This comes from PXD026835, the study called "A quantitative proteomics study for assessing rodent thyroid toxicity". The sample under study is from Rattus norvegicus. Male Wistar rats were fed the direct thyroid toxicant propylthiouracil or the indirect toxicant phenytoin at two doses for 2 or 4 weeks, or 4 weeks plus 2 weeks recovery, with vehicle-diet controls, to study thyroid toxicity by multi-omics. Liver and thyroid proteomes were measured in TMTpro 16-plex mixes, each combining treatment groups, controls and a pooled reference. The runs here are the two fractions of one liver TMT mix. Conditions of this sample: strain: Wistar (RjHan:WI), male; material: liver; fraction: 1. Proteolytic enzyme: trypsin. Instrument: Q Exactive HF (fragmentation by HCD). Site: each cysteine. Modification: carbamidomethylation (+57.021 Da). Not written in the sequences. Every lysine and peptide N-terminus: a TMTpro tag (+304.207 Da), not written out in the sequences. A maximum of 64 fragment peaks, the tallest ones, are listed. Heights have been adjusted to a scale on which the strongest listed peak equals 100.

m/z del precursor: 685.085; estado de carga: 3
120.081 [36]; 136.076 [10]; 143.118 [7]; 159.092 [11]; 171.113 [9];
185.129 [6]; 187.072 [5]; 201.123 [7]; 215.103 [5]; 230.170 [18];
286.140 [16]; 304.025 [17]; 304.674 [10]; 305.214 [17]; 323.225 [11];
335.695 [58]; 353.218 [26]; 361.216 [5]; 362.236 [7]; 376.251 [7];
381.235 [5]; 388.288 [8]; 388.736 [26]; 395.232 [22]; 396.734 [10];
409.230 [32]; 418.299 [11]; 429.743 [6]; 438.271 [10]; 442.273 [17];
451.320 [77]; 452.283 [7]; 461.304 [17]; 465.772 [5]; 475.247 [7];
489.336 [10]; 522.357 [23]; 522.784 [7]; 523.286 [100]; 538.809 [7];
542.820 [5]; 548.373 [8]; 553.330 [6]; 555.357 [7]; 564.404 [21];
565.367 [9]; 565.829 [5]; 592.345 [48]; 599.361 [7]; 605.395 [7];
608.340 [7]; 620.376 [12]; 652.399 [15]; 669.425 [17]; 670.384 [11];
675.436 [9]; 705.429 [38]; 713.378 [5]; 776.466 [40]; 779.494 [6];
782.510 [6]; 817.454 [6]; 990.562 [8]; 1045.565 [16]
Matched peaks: 120.08 = imm(F); 305.21 = cleaved tag; 335.70 = b3²⁺; 409.23 = b4²⁺; 442.27 = b1; 451.32 = y1; 465.77 = b5²⁺; 522.36 = y2; 523.29 = b6²⁺; 555.36 = b2; 652.40 = y3-NH3; 669.43 = y3; 670.38 = b3; 782.51 = y4; 817.45 = b4; 1045.57 = b6
Suggested sequence: HLDFLDILLFAK
How sure: near certain
PTMs: only the fixed ones
Calculated monoisotopic mass: 2052.2269 Da
Explained intensity: 44%
Bonds covered: 10 of 11
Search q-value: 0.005
Residues whose order the peaks leave open: none